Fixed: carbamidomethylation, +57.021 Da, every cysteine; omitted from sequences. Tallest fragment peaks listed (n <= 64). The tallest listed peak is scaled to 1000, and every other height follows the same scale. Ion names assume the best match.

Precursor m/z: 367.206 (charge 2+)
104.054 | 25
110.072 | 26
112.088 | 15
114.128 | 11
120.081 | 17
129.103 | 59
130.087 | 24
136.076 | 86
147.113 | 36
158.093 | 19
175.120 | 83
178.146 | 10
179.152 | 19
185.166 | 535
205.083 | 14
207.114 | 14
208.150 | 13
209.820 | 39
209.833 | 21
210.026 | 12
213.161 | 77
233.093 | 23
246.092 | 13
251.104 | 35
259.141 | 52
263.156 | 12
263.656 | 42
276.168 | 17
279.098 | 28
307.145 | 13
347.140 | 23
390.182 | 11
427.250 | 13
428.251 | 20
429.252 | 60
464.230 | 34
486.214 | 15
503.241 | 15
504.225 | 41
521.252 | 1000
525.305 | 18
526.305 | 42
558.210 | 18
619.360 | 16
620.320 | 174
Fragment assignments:
y(1) 175.120
y(2) 276.168
y(4) 464.230
y(5) 521.252
y(6) 620.320
b(2) 213.161
y(1)-NH3 158.093
y(2)-NH3 259.141
y(3)-NH3 390.182
y(5)-H2O 503.241
y(5)-NH3 504.225
a(2) 185.166
int(GGM) 246.092
int(GGMT) 347.140
M immonium 104.054
R-NH3 immonium 112.088
Candidate sequences:
  LVGGMTR (high)
Elemental formula: C30H56N10O9S
Calculated mass: 732.3952 Da
Explained intensity: 74%
Bonds covered: 5 of 6
Protein: Heat shock 70 kDa protein cognate 5 (Hsc70-5, P29845)
Organism: Drosophila melanogaster
Residues whose order the peaks leave open: G4-M5

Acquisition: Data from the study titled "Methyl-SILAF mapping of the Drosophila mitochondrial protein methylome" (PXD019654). Sample source (organism): Drosophila melanogaster. The sample was digested using trypsin. The peptide ions were fragmented by HCD.